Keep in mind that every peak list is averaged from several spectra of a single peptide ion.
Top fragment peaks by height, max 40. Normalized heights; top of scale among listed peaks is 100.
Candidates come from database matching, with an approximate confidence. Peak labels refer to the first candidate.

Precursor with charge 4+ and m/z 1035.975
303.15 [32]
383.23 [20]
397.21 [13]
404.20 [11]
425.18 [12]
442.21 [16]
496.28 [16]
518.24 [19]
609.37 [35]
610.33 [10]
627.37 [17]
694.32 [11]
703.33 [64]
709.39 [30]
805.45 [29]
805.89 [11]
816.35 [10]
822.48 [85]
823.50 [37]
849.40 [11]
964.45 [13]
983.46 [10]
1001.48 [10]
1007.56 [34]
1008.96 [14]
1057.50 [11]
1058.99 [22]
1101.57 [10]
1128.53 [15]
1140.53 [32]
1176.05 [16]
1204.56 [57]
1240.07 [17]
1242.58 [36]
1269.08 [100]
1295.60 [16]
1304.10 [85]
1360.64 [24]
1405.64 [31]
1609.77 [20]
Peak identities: y(2) at 303.15, y(3) at 404.20, b(5)-NH3 at 425.18, b(5) at 442.21, y(4) at 518.24, b(9) at 816.35, y(8)-CH4SO at 964.45, b(11)-NH3 at 983.46, b(12) at 1057.50, b(13) at 1128.53, b(14) at 1242.58, b(15) at 1405.64
Call: AGNAQTTGDLAGANYIAGAGAYTYNEPGRTWYM(ox)SINTHF - low

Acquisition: Sample origin: Escherichia coli. For these spectra the fragmentation method was HCD.